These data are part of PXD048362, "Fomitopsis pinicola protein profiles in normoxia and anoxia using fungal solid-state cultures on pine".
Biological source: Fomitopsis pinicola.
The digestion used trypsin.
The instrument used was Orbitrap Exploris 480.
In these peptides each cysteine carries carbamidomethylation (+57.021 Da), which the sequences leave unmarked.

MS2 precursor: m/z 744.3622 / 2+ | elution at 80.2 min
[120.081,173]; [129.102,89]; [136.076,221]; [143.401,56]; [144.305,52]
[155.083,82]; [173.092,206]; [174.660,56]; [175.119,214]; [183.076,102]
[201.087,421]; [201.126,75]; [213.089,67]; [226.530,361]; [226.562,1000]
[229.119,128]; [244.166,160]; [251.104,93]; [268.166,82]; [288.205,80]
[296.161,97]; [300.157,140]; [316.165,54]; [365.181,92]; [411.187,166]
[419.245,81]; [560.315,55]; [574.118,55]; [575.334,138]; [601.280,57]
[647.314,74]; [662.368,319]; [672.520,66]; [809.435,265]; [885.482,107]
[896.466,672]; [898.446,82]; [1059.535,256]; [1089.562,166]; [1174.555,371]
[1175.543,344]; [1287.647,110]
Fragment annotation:
175.119	y1
288.205	y2
419.245	y3
575.334	y5
662.368	y6
809.435	y7
896.466	y8
1059.535	y9
1174.555	y10
1287.647	y11
201.087	b2
183.076	b2-H2O
296.161	b3-H2O
411.187	b4-H2O
173.092	a2
201.126	int(LD-CO)
229.119	int(LD)
251.104	int(YS)
300.157	int(ALD)
120.081	Imm-F
136.076	Imm-Y
Potential peptides:
1) EALDYSFSGVMLR (0.99)
Mods: none
Chemical formula: C66H102N16O21S
Calculated monoisotopic mass: 1486.7126 Da
Mass error: -1.9 ppm
Intensity explained: 58%
Bonds covered: 10 of 12
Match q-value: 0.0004
Observed mass: 1486.710 Da
Stretches of unproven order: E1-A2, G9-V10